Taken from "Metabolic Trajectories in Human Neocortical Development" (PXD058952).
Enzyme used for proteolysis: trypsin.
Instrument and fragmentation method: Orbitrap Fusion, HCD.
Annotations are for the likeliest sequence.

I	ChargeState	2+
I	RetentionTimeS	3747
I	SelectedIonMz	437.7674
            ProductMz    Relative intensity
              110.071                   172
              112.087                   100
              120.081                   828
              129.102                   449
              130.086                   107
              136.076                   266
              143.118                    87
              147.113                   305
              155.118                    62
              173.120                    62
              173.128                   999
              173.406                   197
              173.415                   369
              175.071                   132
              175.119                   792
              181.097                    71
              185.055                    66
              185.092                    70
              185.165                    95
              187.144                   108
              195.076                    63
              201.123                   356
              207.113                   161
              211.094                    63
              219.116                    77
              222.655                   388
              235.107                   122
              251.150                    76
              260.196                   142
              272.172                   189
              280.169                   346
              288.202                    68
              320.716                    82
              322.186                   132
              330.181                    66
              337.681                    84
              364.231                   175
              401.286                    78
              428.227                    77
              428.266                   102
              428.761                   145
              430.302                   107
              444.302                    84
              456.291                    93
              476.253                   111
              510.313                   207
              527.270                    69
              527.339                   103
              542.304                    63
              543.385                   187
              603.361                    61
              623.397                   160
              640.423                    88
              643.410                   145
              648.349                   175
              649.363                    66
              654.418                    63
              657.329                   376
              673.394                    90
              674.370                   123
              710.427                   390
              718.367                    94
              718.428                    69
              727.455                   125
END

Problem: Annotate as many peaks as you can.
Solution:
ion	m/z
y(1) +R	175.119
y(2) +P	272.172
y(4) +VR	527.339
y(5) +I	640.423
y(5)++	320.716
y(6) +S	727.455
y(6)++	364.231
b(2) +FS	235.107
b(5) +IVR	603.361
y(4)-NH3	510.313
y(5)-NH3	623.397
y(6)-NH3	710.427
b(3)-H2O	330.181
a(2)	207.113
precursor-H2O++	428.761
int. SIVR	456.291
imm(R-NH3)	112.087
imm(F)	120.081

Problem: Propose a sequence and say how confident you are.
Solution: FSIVRPR
Estimated probability: 0.99

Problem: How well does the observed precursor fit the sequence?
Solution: The computed m/z is 437.7665; the error is therefore +2.0 ppm.

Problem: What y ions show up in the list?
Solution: y1, y2, y4, y5 and y6.

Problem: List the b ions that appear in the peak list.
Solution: b2 and b5.

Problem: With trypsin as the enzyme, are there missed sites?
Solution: No missed sites.